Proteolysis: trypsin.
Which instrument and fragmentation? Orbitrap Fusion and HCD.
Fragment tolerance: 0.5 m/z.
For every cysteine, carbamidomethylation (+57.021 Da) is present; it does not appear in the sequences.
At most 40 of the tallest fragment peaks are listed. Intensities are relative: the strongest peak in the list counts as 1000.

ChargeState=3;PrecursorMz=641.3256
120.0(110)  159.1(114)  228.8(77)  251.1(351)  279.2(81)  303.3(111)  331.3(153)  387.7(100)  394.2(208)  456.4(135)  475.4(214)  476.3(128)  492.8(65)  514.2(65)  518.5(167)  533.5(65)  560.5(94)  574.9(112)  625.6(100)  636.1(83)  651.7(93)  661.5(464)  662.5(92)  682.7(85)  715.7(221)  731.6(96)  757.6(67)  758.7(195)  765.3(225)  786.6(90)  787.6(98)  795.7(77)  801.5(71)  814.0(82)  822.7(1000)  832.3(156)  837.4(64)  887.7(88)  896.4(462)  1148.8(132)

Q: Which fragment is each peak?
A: y(2) at 303.3, y(4) at 475.4, y(5) at 661.5, y(5)++ at 331.3, y(7) at 887.7, y(10)++ at 651.7, y(12)++ at 765.3, y(13)++ at 822.7, y(14)++ at 896.4, b(2) at 279.2, b(3) at 394.2, b(8)++ at 518.5, b(9) at 1148.8, b(9)++ at 574.9, y(6)-NH3 at 757.6, b(13)-H2O++ at 801.5, a(2) at 251.1, y(11)++ or b(11)-H2O++ at 715.7, imm W at 159.1, y(5) M+1 at 662.5

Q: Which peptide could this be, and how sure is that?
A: MFDVQREELIWGDRK (high)

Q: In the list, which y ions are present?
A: y2, y4, y5, y7, y10, y12, y13 and y14.